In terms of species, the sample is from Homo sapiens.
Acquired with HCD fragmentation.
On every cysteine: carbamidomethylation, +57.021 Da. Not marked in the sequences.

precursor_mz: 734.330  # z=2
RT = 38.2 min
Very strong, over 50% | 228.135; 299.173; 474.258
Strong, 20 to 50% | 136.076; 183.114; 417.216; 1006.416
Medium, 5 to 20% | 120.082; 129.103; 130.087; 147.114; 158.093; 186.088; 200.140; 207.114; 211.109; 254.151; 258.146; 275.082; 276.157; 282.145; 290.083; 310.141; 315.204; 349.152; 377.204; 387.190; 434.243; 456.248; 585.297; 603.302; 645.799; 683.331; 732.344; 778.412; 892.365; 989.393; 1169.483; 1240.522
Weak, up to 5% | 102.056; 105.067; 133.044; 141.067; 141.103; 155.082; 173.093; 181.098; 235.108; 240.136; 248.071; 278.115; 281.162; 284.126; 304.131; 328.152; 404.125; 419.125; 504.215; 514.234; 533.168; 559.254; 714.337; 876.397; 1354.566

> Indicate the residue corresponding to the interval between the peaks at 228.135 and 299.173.
Measured gap 71.038 versus residue mass 71.037: a match to alanine (A).

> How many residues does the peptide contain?
A total of 12 residues.

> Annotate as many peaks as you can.
b2	228.135
y4	474.258
b3	299.173
y8	1006.416
imm. Y	136.076
b2-NH3	211.109
y9	1169.483
y1	147.114
y4-H2O	456.248
y10	1240.522
int NA	186.088
y6	732.344
y1-H2O	129.103
int NA-CO	158.093
y5	603.302
int AY-CO	207.114
int NAY	349.152
y2-H2O	258.146
y5-H2O	585.297
a2	200.140
y2	276.157
y1-NH3	130.087
y3	377.204
y8-NH3	989.393
b3-NH3	282.145
int EPT-H2O	310.141
int NC	275.082
int CE	290.083
int YN	278.115
y6-H2O	714.337
int EPT	328.152
int CEE	419.125
int AY	235.108
b3-H2O	281.162
int NCEE	533.168
imm. C(cam)	133.044
y11	1354.566
int NCE	404.125
b5-NH3	559.254
imm. E	102.056

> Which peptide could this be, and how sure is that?
INAYNCEEPTEK
Probability: 0.99